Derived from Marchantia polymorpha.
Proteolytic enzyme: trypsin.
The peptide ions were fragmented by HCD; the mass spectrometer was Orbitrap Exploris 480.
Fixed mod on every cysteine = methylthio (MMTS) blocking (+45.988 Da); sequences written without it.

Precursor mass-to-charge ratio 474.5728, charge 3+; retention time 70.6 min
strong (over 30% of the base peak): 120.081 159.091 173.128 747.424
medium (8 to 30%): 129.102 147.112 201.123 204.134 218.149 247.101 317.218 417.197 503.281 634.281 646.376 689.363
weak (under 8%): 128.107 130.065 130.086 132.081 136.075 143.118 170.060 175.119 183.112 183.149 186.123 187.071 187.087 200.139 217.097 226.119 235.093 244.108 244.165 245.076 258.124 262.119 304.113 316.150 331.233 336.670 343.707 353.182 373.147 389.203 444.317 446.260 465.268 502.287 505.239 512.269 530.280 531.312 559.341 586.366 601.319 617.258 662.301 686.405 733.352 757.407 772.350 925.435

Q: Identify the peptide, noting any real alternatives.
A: FNKDEVWGELGK
Estimated probability: 99%

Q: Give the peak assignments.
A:
120.081 → imm(F)
159.091 → imm(W)
503.281 → y5
129.102 → y1-H2O
204.134 → y2
147.112 → y1
689.363 → y6
317.218 → y3
634.281 → b5
336.670 → y6-NH3++
130.086 → y1-NH3
505.239 → b4
373.147 → internal WGE
186.123 → y2-H2O
733.352 → b6
262.119 → b2
244.108 → b2-H2O
446.260 → y4
617.258 → b5-NH3

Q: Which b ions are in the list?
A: b2, b4, b5 and b6.

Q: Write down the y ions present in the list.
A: y1, y2, y3, y4, y5 and y6.

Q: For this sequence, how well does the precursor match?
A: With a calculated m/z of 474.5735, the error comes to -1.5 ppm.